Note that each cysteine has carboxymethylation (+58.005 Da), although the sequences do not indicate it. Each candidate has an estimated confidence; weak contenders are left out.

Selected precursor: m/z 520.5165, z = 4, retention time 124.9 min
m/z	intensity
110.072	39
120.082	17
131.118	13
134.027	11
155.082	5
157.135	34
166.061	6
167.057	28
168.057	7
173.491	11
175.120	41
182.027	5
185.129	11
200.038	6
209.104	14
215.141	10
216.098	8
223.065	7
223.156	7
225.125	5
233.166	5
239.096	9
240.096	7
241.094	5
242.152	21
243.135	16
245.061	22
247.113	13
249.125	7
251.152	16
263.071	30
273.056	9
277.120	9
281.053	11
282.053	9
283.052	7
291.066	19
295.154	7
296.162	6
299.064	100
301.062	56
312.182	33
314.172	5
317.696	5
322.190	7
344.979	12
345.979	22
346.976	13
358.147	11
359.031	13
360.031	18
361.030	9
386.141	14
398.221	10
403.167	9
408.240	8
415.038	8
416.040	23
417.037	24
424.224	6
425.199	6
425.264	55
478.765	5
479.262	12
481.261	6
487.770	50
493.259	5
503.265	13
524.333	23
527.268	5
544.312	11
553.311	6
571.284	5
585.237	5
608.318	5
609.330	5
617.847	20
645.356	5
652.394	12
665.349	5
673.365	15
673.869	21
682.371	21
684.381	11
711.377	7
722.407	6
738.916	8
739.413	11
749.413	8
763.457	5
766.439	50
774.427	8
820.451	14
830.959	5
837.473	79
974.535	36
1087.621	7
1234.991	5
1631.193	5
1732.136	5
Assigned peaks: {"y1 +R": 175.120, "y2 +H": 312.182, "y3 +I": 425.264, "y4 +V": 524.333, "y5 +Q": 652.394, "y6 +N": 766.439, "y7 +A": 837.473, "y8 +H": 974.535, "y8²⁺": 487.770, "y9 +L": 1087.621, "y9²⁺": 544.312, "y10²⁺ +F": 617.847, "y11²⁺ +E": 682.371, "y12²⁺ +L": 738.916, "y13²⁺ +A": 774.427, "b2 +EC": 291.066, "y2-NH3": 295.154, "y3-NH3": 408.240, "y6-NH3": 749.413, "y7-NH3": 820.451, "y8-NH3²⁺": 479.262, "y10-NH3²⁺": 609.330, "y11-H2O²⁺": 673.365, "b2-H2O": 273.056, "b3-H2O": 386.141, "b5-H2O": 585.237, "a2": 263.071, "internal AL-CO": 157.135, "internal AL": 185.129, "internal HA": 209.104, "internal LE-CO": 215.141, "internal LH-CO": 223.156, "internal LE-H2O": 225.125, "internal LQ": 242.152, "internal LE": 243.135, "internal EF-CO": 249.125, "internal LH": 251.152, "internal EF": 277.120, "internal ALE-H2O": 296.162, "internal ALE": 314.172, "internal LHA": 322.190, "internal FLH": 398.221, "internal CLQ": 403.167, "internal EFLH": 527.268, "imm H": 110.072, "imm F": 120.082, "y11-H2O²⁺ M+1": 673.869, "y12²⁺ M+1": 739.413}
Rank 1: ECLQALEFLHANQVIHR
Match confidence: 99%
Modifications: only the fixed ones | From protein: Serine/threonine-protein kinase PAK 2 (PAK2, Q13177) | Location: 351-367 | Measured neutral mass: 2078.037 Da

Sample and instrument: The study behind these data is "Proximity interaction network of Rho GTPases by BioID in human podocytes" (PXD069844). The sample was obtained from Homo sapiens. The sample: material: immortalized podocytes, streptavidin pulldown; treatment: BioID bait Cdc42; genotype: nucleotide-free mutant. Enzymatic digestion was performed using trypsin. Instrument used: Orbitrap Fusion.